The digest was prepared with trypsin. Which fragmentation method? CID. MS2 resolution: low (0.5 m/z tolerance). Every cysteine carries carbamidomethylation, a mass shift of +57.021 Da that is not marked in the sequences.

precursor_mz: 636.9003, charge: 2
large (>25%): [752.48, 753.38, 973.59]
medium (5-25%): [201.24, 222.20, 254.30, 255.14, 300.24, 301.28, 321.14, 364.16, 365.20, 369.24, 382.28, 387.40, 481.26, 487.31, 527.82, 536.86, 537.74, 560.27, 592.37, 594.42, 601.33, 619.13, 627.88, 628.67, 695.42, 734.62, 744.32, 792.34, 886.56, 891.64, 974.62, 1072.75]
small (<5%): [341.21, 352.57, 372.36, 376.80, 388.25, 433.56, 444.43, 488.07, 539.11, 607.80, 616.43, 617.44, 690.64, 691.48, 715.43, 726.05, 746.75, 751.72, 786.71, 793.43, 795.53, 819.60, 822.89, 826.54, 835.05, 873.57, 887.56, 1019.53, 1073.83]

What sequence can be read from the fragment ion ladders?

A neutral mass of 1271.786 Da follows from the precursor at m/z 636.9003 with charge 2+.

In the y series, reading runs from the C-terminus and begins at water plus a proton (19.018):
y(n) 254.30: +235.28 = an open gap
y(n) 382.28: +127.98 = K/Q
y(n) 481.26: +98.98 = V
y(n) 594.42: +113.16 = L/I
y(n) 695.42: +101.00 = T
y(n) 752.48: +57.06 = G
y(n) 886.56: +134.08 = an open gap
y(n) 973.59: +87.03 = S
y(n) 1072.75: +99.16 = V
Gap between the last y ion and the whole peptide (MH+): 200.04 = a mass that would fit A + E, or L/I + S, or T + V

The b series goes from the N-terminus, and its starting value is a proton (1.007):
b2 201.24: +200.23 = a mass that would fit A + E, or L/I + S, or T + V
b3 300.24: +99.00 = V
b4 387.40: +87.16 = S
b(n) 891.64: +504.24 = an open gap
Remaining mass between the last b ion and MH+ - H2O: 363.14 = an open gap

Combined: <gap 200.23>VS<gap 134.08>GTLV(K/Q)<gap 235.28>. These steps give only the mass of each gap. I and L are not distinguished.

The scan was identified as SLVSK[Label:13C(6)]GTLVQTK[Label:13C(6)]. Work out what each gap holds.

200.23: SL, 200.116 by calculation
134.08: K[Label:13C(6)], 134.115 by calculation
235.28: TK[Label:13C(6)], 235.163 by calculation
Its calculated mass is 1271.785 Da, and the precursor gives 1271.786.

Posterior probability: 99%
Identified fragments: 201.24 b2, 254.30 y2, 300.24 b3, 365.20 y3-NH3, 369.24 b4-H2O, 376.80 y7 2+, 382.28 y3, 387.40 b4, 481.26 y4, 487.31 y9 2+, 536.86 y10 2+, 594.42 y5, 627.88 prec-H2O 2+, 695.42 y6, 752.48 y7, 753.38 y7 iso1, 873.57 b9-H2O, 886.56 y8, 887.56 y8 iso1, 891.64 b9, 973.59 y9, 974.62 y9 iso1, 1072.75 y10, 1073.83 y10 iso1